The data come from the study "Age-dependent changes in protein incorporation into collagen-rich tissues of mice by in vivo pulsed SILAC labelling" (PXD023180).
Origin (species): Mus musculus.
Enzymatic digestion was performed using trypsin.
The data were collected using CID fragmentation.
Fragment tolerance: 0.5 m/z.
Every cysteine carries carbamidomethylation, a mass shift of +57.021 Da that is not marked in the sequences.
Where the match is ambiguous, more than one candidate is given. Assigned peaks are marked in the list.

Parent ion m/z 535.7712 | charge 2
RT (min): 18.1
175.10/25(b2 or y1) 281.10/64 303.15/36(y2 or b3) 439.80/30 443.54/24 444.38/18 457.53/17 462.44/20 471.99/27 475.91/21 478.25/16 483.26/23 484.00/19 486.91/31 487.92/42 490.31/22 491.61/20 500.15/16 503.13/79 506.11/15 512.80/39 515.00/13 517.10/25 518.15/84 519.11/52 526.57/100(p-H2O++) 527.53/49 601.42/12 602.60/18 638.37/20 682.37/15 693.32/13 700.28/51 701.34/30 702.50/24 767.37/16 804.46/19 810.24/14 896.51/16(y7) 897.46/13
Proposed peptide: SSQLQSHQR 95%
PTMs: none; Precursor error: +1.3 ppm; Explained intensity: 15%; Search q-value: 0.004; Source protein: Zinc finger protein 61 (Zfp61, Q923D1); Protein positions: 491-499; Species: Mus musculus; Precursor neutral mass: 1069.528 Da; Order not shown by the fragments: Q3-R9